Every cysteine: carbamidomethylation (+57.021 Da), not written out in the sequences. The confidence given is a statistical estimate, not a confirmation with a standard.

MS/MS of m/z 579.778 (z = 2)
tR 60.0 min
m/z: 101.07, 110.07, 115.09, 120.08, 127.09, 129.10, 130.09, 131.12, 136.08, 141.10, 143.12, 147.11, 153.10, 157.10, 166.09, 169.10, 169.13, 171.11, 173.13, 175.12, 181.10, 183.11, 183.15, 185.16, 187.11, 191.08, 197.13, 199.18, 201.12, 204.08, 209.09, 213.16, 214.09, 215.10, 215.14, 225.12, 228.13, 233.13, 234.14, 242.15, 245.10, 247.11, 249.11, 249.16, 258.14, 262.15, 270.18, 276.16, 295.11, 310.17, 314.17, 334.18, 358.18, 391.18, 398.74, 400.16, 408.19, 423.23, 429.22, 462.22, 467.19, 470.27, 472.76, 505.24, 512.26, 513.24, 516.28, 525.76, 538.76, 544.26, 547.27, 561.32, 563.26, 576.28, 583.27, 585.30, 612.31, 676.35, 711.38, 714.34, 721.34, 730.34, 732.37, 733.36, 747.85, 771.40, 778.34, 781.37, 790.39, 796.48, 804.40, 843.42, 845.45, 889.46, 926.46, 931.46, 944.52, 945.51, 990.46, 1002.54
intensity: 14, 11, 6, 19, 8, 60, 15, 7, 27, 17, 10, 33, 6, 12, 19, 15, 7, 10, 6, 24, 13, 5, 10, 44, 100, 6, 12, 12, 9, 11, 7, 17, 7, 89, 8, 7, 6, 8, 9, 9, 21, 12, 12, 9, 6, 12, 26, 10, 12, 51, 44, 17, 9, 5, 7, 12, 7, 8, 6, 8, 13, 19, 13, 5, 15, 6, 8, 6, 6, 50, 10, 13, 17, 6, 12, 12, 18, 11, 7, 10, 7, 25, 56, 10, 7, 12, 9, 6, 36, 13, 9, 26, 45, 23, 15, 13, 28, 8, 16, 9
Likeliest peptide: APM[+15.9949]LFASDYK (confidence 99%)
Modified residues: oxidation on M3 | Theoretical neutral mass: 1157.5427 Da | Bonds covered: 7 of 9 | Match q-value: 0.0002
Fragment ions:
120.08: imm(F)
129.10: y1-H2O+
130.09: y1-NH3+
136.08: imm(Y)
141.10: a2+
147.11: y1+
169.10: b2+
310.17: y2+
429.22: b4+
512.26: y9-CH4SO++
544.26: y9++
576.28: b5+
583.27: y5+
730.34: y6+
843.42: y7+
926.46: y8-CH4SO+
990.46: y8+
Further peaks fit a co-eluting peptide: GVIVNLTADEK/2 at m/z 579.82, with b2+ 157.10, b3+ 270.18, y2+ 276.16, y3+ 391.18, y4+ 462.22, y5+ 563.26, y6+ 676.35, y7+ 790.39, y8+ 889.46, y9+ 1002.54

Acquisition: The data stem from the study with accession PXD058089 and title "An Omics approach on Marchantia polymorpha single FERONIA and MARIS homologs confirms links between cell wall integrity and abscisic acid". This sample is of Marchantia polymorpha origin. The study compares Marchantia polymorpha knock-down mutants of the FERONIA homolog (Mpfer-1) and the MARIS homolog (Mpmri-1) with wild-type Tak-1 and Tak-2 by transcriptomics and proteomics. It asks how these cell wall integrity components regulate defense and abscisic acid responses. Digestion: trypsin. Instrument: Q Exactive Plus, HCD.